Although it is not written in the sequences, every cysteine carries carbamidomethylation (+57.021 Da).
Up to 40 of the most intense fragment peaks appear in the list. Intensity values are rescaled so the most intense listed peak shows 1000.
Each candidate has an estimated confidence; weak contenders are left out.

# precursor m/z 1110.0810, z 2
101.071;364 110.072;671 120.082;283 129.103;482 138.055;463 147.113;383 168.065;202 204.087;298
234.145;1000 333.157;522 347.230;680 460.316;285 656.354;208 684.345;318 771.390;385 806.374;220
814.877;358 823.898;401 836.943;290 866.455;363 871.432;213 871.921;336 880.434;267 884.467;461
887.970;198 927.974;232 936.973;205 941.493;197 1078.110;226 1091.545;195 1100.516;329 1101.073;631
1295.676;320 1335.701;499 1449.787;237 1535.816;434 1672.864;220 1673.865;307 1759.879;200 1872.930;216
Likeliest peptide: GFQLTHSLGGGTGSGMGTLLLSK
How sure: possible
Close rivals: GFQLTHSLGGGTGSGMGTLLISK (possible)
Assignments for the first candidate:
101.071;364[Imm-Q] 110.072;671[Imm-H] 120.082;283[Imm-F] 129.103;482[y1-18] 138.055;463[none] 147.113;383[y1] 168.065;202[none] 204.087;298[none]
234.145;1000[y2] 333.157;522[b3] 347.230;680[y3] 460.316;285[y4] 656.354;208[a6] 684.345;318[b6] 771.390;385[b7] 806.374;220[none]
814.877;358[b18-18^2+] 823.898;401[b18^2+] 836.943;290[y18^2+] 866.455;363[b8-18] 871.432;213[b19-18^2+] 871.921;336[b19-17^2+] 880.434;267[b19^2+] 884.467;461[b8]
887.970;198[none] 927.974;232[b20-18^2+] 936.973;205[b20^2+] 941.493;197[b9] 1078.110;226[none] 1091.545;195[none] 1100.516;329[none] 1101.073;631[precursor-18^2+]
1295.676;320[none] 1335.701;499[y15] 1449.787;237[none] 1535.816;434[y17] 1672.864;220[y18] 1673.865;307[y18 M+1] 1759.879;200[none] 1872.930;216[b20]

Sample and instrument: Origin (species): Homo sapiens. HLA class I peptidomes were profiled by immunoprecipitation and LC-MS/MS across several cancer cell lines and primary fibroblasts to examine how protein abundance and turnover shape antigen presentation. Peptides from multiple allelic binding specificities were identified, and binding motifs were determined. The method of fragmentation was HCD.